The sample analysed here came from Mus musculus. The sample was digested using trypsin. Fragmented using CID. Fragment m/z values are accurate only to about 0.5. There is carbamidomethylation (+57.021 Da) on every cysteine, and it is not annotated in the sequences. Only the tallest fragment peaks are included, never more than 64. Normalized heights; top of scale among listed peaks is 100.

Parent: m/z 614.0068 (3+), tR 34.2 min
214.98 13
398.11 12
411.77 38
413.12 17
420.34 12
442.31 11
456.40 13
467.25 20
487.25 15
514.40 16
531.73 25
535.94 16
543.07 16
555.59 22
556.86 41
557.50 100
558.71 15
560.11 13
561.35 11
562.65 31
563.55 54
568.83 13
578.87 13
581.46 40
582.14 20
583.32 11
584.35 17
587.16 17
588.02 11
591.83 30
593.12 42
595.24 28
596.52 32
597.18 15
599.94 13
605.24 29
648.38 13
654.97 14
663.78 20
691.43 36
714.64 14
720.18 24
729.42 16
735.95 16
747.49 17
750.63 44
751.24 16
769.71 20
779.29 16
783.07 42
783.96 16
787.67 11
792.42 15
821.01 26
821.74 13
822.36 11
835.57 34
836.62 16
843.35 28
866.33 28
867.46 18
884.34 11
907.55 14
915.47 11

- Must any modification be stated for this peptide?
  Yes. Present: oxidation on M1, a heavy SILAC label on K10 and a heavy SILAC label on K15.

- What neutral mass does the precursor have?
  1838.999 Da, from (m/z − 1.00728) × 3.

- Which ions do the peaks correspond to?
  595.24 [y5] | 729.42 [y6] | 843.35 [y7] | 593.12 [y10(2+)] | 884.34 [b7] | 563.55 [b14(3+)] | 413.12 [b3 or y7-H2O(2+)] | 783.07 [y13(2+) or b6]

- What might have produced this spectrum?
  #1 M[+15.9949]QHLEQTLNK[+6.0201]ELISK[+6.0201] | 0.90
#2 MQH[+15.9949]LEQTLNK[+6.0201]ELISK[+6.0201] | 0.05

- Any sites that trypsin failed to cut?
  Zero missed sites.

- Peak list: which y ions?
  y5, y6, y7 and y10.

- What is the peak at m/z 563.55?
  m/z 563.55: b14(3+), the first 14 residues (MQHLEQTLNKELIS), charge 3+.